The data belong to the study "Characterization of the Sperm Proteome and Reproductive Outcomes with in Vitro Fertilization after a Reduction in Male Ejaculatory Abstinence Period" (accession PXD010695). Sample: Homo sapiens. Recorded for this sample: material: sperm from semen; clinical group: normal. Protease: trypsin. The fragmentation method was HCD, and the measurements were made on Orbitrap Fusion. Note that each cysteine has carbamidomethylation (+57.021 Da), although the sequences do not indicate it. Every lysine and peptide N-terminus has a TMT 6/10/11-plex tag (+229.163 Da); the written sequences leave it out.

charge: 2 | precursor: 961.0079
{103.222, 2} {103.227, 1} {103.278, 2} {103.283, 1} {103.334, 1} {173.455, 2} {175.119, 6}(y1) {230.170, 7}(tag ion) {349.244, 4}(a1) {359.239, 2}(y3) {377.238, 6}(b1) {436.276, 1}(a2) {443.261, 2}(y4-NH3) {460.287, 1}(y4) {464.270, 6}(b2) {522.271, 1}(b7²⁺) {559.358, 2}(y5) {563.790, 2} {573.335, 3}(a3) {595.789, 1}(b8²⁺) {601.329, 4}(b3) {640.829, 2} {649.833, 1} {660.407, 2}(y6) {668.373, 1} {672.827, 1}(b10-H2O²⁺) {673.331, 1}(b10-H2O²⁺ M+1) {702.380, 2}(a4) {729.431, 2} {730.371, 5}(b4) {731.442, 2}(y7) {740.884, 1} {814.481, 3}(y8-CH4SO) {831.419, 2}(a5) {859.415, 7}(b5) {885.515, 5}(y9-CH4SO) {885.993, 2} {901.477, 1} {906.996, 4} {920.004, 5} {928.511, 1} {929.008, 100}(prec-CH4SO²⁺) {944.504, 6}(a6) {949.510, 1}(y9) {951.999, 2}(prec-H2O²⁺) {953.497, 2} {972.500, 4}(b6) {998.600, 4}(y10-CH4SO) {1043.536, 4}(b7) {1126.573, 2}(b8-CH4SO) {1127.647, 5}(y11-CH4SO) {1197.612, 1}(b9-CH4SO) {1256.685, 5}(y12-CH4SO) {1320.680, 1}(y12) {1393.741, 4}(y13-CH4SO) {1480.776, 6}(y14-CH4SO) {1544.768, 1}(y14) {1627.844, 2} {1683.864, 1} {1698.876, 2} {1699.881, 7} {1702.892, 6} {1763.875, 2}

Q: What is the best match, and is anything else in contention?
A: FSHEEIAM[Oxidation]ATVTALR (high)